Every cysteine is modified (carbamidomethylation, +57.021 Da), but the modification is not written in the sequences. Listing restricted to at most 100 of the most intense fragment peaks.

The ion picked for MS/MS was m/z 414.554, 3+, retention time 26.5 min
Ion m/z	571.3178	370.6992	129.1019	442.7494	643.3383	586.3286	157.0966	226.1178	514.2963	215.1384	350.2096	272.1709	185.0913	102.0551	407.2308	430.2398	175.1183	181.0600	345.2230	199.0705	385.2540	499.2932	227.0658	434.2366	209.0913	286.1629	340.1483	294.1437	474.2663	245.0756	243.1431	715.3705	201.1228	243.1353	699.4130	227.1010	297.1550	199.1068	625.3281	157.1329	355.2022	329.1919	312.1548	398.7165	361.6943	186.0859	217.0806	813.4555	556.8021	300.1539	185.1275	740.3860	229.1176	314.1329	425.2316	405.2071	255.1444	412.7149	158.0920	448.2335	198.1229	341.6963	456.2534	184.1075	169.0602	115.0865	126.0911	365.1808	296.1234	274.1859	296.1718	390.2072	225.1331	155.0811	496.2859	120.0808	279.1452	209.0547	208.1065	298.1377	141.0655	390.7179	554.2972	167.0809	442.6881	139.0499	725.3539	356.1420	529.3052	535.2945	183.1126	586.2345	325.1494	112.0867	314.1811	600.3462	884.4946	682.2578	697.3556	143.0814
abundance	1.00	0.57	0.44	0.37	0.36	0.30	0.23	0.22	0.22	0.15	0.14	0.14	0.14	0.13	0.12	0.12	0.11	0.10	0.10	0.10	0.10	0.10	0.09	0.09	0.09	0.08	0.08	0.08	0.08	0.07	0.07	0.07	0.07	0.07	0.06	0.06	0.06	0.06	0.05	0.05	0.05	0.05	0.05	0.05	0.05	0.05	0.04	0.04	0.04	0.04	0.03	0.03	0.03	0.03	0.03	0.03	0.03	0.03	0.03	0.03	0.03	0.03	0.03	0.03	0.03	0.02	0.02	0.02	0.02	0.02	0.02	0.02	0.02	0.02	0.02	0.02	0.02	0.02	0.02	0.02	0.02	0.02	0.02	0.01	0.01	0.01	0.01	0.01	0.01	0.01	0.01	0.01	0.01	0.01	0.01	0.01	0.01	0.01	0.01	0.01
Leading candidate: EDLANKPEAVR [confident]
Modified residues: none; Elemental formula: C52H88N16O19; Theoretical neutral mass: 1240.6412 Da; Intensity explained: 38%; Backbone bonds with an ion: 10 of 10; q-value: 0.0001; Order taken from the database: none
Annotation: y1 (175.1183); y2 (274.1859); y3 (345.2230); y4 (474.2663); y5 (571.3178); y5²⁺ (286.1629); y6 (699.4130); y6²⁺ (350.2096); y7 (813.4555); y7²⁺ (407.2308); y8 (884.4946); y8²⁺ (442.7494); y9²⁺ (499.2932); y10²⁺ (556.8021); b2 (245.0756); y1-NH3 (158.0920); y4-H2O (456.2534); y6-NH3²⁺ (341.6963); y7-NH3²⁺ (398.7165); y8-NH3²⁺ (434.2366); b2-H2O (227.0658); b3-H2O (340.1483); a1 (102.0551); a2 (217.0806); internal PEA (298.1377); internal DLA (300.1539); internal ANK (314.1811); immonium R-NH3 (112.0867)

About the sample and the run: The origin of the sample is Marchantia polymorpha. Recorded for this sample: run type: fraction series; material: thallus with rhizoids; pooled conditions: Tak-1, Tak-2, Mpfer-1, Mpmri-1; extract: strong cation exchange fractionation; fraction: SCX fraction 6. Proteolysis was carried out with trypsin. These are HCD spectra acquired on Q Exactive Plus.